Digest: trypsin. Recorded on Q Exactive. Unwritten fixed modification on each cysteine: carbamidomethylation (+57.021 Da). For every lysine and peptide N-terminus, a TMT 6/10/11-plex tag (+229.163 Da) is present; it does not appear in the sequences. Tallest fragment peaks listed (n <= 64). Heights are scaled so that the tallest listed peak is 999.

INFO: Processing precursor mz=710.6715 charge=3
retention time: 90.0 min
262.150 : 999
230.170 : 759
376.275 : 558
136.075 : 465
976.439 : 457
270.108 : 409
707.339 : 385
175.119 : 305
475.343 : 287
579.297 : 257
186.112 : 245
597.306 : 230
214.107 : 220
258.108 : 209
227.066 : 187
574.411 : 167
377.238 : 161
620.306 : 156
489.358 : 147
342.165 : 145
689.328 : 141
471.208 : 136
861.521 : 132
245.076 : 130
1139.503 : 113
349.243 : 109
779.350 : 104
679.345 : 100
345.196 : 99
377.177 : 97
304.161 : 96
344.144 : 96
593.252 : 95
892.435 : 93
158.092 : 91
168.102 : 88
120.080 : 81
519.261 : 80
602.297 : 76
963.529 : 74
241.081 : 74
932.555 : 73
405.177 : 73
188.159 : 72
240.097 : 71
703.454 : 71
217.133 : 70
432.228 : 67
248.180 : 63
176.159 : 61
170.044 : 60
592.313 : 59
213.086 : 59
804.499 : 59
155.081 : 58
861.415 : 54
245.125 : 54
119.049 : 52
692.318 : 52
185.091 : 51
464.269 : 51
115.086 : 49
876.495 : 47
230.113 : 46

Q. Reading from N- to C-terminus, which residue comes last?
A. Arginine (R)

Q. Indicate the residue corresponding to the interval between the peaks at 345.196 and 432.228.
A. The observed gap, 87.032, agrees with the residue mass of serine (S), 87.032.

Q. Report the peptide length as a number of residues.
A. The peptide has 18 residues.

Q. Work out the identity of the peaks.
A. 175.12 y1 +R, 262.15 y2 +S, 377.18 y3 +N(deam), 593.25 y5 +SE, 692.32 y6 +V, 779.35 y7 +S, 892.44 y8 +L, 345.20 b1 +D, 432.23 b2 +S, 519.26 b3 +S, 620.31 b4 +T, 707.34 b5 +S, 861.42 b7 +PG, 976.44 b8 +D, 1139.50 b9 +Y, 158.09 y1-NH3, 245.13 y2-NH3, 602.30 b4-H2O, 689.33 b5-H2O, 592.31 a4, 679.35 a5, 270.11 int(PGD), 136.08 immonium Y, 230.17 tag ion

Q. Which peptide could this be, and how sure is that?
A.
* DSSTSPGDYVLSVSEN(deam)SR, probability 99%

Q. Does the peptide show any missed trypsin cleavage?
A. No, none.

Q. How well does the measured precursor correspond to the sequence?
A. The mass error is -1.7 ppm, as the calculated m/z is 710.6727.

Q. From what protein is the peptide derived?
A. Adapter molecule crk (CRK, P46108), residues 39 to 56.

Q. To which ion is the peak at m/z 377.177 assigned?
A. The ion y3 gives the peak at m/z 377.177; it corresponds to the last 3 residues (NSR), charge 1+.